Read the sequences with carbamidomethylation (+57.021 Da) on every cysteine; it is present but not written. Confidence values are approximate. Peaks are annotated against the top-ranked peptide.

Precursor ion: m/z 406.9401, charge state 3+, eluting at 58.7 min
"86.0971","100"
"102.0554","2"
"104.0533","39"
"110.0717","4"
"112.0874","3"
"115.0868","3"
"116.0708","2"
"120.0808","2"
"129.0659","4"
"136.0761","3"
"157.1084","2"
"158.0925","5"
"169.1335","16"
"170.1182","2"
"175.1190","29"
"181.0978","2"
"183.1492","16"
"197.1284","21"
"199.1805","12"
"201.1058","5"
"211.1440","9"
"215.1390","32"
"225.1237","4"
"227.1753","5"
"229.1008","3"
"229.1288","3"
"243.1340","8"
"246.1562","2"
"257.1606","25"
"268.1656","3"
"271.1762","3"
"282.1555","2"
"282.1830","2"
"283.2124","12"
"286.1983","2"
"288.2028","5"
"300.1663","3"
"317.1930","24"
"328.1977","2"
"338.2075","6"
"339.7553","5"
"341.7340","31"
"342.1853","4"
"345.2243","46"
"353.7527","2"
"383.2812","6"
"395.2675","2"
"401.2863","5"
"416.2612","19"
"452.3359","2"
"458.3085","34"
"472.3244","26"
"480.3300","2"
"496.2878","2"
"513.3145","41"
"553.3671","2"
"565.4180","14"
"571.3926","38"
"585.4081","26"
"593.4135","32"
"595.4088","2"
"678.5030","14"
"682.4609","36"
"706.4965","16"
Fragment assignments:
175.1190: y1+ +R
246.1562: y2+ +A
317.1930: y3+ +A
416.2612: y4+ +V
513.3145: y5+ +P
257.1606: y5++
553.3671: y10++
227.1753: b2+ +LL
383.2812: b3+ +R
480.3300: b4+ +P
593.4135: b5+ +L
706.4965: b6+ +L
353.7527: b6++
157.1084: y1-H2O+
158.0925: y1-NH3+
229.1288: y2-NH3+
300.1663: y3-NH3+
496.2878: y5-NH3+
288.2028: b5-H2O++
199.1805: a2+
452.3359: a4+
565.4180: a5+
678.5030: a6+
169.1335: internal PV-CO
183.1492: internal PL-CO
197.1284: internal PV
211.1440: internal PL
268.1656: internal PVA
86.0971: imm L/I
112.0874: imm R-NH3
Possible identities: {"LLRPLLPVAAR": "99%"}
Formula: C57H103N17O12 | Error: +1.0 ppm | Protein match: Iron-sulfur cluster-binding protein, Rieske family (MXAN_6489, Q1CYB2) | Protein positions: 268-278 | Species: Myxococcus xanthus | Measured neutral mass: 1217.798 Da | Stretches of unproven order: none
Likely interfering peptide: MPLALIR, 2+, precursor 407.25. Ions: b2+ 229.1008, b3+ 342.1853, y3+ 401.2863, y4+ 472.3244, y5+ 585.4081, y6+ 682.4609

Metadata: Species of origin: Myxococcus xanthus DK 1622. Conditions of this sample: strain: DK1622 derivative. Cleaved with trypsin. The instrument used was Q Exactive.